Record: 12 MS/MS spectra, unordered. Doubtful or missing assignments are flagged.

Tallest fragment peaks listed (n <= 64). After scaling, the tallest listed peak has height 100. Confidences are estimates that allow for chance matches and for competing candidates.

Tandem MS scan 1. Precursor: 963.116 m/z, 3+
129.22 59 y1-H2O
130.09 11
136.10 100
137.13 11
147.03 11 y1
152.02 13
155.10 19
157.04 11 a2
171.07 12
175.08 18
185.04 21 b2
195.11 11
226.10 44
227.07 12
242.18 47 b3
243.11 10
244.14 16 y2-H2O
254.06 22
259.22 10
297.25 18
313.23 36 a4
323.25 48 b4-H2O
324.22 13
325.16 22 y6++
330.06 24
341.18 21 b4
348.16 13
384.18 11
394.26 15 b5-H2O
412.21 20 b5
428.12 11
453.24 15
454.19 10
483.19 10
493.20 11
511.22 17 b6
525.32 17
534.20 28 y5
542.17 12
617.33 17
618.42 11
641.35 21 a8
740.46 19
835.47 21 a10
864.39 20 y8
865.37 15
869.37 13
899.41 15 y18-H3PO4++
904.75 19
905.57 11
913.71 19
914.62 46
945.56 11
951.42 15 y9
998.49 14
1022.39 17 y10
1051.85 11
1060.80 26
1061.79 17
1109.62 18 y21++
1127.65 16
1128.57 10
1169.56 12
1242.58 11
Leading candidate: SPGVAVSAPPKPQS[Phospho]PAQNAASSQDGSQDK selected as M+1, probability 98%
Matched intensity: 40%

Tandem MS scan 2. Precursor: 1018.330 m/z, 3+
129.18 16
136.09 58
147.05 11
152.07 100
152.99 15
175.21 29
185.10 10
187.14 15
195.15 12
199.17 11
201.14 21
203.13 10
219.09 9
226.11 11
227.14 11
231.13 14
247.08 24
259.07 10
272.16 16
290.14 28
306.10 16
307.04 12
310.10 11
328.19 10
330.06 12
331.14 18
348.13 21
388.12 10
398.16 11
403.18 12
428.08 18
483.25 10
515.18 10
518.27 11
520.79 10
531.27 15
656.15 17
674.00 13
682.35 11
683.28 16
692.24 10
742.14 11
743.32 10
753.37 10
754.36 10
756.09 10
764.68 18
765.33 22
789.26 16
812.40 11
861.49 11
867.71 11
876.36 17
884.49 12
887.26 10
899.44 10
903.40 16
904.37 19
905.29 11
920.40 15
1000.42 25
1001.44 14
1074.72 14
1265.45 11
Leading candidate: no peptide assigned

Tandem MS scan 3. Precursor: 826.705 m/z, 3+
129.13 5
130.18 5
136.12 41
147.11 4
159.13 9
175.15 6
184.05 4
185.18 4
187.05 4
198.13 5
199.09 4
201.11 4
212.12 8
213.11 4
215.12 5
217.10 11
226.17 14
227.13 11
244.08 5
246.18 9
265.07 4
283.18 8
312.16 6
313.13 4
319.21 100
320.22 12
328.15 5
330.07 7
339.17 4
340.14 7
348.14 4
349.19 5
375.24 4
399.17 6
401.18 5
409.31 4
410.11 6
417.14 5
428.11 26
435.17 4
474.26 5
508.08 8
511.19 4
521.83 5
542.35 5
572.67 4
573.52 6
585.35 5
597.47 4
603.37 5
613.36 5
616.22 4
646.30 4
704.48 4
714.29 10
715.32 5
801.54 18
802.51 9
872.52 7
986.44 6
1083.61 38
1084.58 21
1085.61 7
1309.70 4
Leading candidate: no peptide assigned

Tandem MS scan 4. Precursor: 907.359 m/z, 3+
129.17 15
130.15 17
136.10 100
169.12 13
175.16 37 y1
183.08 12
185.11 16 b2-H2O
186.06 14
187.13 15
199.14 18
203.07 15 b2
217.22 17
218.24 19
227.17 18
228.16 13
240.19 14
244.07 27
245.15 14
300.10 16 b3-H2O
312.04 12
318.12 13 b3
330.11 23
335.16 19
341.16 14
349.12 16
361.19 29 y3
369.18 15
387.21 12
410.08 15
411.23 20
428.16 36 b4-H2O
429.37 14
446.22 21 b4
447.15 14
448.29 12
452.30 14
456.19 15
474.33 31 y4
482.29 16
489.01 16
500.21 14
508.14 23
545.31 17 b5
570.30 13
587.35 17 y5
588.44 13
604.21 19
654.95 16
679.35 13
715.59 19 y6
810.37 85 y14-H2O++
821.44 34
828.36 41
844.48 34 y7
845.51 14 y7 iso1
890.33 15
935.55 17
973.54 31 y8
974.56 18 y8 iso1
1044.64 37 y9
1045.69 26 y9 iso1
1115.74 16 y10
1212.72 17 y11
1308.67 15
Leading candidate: DSDQVAQS[Phospho]DGEES[Phospho]PAAEEQLLGER, probability 98%
Matched intensity: 40%

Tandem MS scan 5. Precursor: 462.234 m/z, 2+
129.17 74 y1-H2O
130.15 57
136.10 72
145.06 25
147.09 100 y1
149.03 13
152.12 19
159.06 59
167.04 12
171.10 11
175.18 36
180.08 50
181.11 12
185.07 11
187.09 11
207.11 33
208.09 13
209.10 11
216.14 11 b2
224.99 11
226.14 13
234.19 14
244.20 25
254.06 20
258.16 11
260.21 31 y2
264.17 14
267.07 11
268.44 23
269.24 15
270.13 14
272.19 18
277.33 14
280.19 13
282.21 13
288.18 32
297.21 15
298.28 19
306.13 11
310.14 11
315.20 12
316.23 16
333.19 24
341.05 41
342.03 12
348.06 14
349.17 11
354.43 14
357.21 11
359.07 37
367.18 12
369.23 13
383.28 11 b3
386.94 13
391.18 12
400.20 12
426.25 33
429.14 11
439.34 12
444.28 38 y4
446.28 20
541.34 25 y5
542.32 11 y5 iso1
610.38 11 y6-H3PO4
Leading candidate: SKS[Phospho]PPSLK, probability 90%; or SKS[Phospho]PSPLK, probability 5%
Matched intensity: 22%

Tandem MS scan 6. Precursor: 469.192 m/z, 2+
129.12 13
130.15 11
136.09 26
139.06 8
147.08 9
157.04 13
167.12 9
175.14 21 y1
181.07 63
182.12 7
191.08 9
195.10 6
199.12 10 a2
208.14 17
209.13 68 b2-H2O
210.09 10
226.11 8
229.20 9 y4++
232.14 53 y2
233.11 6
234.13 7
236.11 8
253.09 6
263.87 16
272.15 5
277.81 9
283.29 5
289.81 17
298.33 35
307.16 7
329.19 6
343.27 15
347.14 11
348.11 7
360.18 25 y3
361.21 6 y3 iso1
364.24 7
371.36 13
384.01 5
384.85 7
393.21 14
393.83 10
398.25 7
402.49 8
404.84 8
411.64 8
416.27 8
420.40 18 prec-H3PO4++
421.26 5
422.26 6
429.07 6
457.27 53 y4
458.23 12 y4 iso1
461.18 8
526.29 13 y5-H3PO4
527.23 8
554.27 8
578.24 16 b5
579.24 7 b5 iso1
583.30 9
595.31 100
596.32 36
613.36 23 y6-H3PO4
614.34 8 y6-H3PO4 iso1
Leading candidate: EPSS[Phospho]PQGR, probability 70%; or EPS[Phospho]SPQGR, probability 25%

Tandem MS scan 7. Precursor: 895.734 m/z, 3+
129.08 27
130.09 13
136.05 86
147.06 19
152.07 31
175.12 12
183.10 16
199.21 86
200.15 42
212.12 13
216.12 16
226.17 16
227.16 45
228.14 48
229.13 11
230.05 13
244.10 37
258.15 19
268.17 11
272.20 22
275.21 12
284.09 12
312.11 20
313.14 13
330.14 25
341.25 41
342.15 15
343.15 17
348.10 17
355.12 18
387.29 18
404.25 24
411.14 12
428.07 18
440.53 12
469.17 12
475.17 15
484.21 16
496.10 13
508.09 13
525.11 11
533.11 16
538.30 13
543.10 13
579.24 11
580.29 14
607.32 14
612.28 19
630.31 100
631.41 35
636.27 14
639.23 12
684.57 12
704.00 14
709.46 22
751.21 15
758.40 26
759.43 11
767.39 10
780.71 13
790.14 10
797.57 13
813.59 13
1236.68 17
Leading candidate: no confident match

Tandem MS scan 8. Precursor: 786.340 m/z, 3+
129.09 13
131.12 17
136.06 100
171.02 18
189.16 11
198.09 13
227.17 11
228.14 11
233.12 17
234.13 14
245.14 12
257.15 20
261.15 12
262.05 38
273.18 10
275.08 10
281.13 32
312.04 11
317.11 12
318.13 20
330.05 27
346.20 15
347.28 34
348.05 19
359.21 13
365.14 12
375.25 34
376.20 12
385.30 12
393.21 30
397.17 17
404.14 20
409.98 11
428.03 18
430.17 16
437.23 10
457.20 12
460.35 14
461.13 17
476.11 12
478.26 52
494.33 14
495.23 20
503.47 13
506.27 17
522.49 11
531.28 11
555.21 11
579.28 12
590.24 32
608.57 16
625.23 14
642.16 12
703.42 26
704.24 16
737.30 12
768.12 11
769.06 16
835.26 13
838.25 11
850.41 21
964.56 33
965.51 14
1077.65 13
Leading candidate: no peptide assigned

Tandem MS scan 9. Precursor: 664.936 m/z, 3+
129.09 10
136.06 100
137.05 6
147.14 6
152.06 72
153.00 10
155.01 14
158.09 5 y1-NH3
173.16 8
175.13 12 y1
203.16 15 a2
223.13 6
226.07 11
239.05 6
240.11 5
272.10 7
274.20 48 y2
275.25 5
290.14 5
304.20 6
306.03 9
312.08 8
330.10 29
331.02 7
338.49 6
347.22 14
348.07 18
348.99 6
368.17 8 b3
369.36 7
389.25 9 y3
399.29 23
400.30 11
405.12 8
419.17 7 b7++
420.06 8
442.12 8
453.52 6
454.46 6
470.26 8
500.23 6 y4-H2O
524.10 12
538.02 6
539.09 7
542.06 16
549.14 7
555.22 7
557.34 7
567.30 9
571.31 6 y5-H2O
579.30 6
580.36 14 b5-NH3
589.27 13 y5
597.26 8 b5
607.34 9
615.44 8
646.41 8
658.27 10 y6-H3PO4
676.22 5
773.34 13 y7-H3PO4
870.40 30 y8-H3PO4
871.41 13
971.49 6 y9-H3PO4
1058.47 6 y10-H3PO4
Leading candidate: VMHTQCHSTPDS[Phospho]AEDVR, probability 65%; or VMHTQCHST[Phospho]PDSAEDVR, probability 15%; or VMHT[Phospho]QCHSTPDSAEDVR, probability 10%; or VMHTQCHS[Phospho]TPDSAEDVR, probability 10%

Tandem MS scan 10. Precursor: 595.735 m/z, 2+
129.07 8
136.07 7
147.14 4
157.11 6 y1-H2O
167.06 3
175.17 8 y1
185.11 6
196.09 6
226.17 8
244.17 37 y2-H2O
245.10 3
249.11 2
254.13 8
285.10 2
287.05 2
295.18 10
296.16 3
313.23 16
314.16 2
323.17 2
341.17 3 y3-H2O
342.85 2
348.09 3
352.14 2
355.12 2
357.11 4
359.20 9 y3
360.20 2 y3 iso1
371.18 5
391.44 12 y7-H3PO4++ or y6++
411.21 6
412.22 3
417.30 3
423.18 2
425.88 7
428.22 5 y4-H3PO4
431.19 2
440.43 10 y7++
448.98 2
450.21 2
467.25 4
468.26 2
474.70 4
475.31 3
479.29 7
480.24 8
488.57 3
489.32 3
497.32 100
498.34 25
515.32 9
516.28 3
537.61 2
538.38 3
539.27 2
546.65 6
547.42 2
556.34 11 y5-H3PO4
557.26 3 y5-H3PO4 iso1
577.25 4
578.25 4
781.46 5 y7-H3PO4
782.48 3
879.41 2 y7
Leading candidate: GSS[Phospho]PKQS[Phospho]PSR, probability 90%; or GS[Phospho]SPKQS[Phospho]PSR, probability 5%
Matched intensity: 25%

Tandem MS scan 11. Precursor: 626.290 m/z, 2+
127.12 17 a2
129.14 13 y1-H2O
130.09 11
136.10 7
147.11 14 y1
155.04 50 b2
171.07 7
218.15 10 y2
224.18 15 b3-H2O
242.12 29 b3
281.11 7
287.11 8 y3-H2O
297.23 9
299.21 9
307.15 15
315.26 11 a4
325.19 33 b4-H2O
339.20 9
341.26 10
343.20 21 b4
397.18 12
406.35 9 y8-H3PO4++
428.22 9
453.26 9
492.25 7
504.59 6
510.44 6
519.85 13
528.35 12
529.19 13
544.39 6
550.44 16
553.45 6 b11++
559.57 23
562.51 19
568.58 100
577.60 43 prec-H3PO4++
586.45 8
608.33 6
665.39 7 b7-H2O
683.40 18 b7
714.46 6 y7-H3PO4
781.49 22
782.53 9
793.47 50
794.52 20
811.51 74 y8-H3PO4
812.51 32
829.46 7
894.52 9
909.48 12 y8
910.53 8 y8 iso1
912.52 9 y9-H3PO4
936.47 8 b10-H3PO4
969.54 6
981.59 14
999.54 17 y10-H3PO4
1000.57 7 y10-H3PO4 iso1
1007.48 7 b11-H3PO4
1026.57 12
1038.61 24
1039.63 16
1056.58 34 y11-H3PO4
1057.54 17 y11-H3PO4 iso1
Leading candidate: PGSTPSRPS[Phospho]SAK, probability 90%
Matched intensity: 47%

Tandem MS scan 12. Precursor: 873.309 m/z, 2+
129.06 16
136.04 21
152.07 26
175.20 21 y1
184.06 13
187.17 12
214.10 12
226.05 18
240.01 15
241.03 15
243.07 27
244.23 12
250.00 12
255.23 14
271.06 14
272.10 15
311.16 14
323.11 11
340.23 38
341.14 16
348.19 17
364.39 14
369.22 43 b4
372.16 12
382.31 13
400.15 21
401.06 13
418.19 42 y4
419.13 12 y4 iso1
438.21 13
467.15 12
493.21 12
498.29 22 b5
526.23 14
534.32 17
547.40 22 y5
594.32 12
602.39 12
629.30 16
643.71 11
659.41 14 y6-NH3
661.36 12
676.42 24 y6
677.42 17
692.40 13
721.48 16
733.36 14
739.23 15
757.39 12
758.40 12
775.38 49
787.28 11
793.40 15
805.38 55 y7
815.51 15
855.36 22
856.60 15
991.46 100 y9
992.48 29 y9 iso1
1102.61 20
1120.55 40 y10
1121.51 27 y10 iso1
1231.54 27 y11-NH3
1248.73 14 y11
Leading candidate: GSGS[Phospho]EQEGEEEEGGER, probability 50%; or GS[Phospho]GSEQEGEEEEGGER, probability 45%

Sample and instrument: Origin (species): Mus musculus. Instrument = Orbitrap Fusion Lumos. Fragment m/z values are accurate only to about 0.5.